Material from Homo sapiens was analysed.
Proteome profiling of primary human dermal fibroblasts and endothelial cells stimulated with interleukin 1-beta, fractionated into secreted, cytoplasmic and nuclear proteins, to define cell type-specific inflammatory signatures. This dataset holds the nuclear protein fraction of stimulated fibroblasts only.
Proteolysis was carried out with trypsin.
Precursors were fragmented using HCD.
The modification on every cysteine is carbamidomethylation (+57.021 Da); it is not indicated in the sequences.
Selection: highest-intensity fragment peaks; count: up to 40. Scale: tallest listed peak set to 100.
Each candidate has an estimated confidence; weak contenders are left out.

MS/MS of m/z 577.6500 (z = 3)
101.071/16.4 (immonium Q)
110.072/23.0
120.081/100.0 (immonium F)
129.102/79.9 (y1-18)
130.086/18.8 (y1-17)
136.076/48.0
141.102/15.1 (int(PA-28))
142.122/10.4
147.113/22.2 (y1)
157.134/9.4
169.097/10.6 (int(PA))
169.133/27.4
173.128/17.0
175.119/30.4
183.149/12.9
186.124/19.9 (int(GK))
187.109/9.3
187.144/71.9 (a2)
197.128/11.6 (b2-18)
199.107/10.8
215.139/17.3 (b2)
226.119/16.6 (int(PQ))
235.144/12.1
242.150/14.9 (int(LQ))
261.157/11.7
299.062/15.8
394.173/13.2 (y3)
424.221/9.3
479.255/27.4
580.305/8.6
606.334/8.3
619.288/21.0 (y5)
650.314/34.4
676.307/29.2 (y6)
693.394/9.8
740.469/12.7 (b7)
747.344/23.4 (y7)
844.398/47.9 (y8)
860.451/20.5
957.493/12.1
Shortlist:
1. TIGKLQVFPAGPQCSK - 99%
Molecular formula: C77H127N21O22S | Monoisotopic mass: 1729.9185 Da | Precursor neutral mass: 1729.928 Da | Order taken from the database: T1-I2, G3-V7, P12-Q13, C14-S15